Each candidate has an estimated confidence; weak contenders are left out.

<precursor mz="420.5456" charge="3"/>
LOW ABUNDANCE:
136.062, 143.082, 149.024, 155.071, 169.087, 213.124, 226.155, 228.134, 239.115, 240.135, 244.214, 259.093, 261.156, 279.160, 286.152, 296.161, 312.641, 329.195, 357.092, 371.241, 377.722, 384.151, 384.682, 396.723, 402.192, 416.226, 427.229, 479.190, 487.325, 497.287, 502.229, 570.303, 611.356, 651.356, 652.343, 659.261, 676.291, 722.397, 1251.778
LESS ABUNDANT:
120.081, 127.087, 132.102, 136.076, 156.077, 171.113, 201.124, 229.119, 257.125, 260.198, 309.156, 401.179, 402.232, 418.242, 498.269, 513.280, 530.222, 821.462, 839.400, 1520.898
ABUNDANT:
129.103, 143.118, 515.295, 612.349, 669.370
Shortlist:
1) REDEEQNVKL - very likely
Molecular formula: C51H86N16O21
Precursor mass error: -0.3 ppm
Intensity explained: 8%
Backbone bonds with an ion: 6 of 9
Protein match: Coiled-coil domain-containing protein 93 (CCDC93, Q567U6)
Protein's organism: Homo sapiens
Ion assignments: 132.102 -> y1 | 260.198 -> y2 | 286.152 -> b2 | 384.151 -> b3-NH3 | 401.179 -> b3 | 502.229 -> a4 | 530.222 -> b4 | 659.261 -> b5

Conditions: The sample was taken from Homo sapiens. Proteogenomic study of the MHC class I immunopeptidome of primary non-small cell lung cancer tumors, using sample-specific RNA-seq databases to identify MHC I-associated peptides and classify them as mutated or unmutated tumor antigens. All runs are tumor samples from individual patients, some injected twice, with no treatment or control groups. Recorded for this sample: material: lung tumor tissue; clinical group: non-small cell lung carcinoma; extract: MHC class I immunoprecipitation (W6/32), eluted peptides. Protease digestion: not performed. What were the spectra measured on? orbitrap.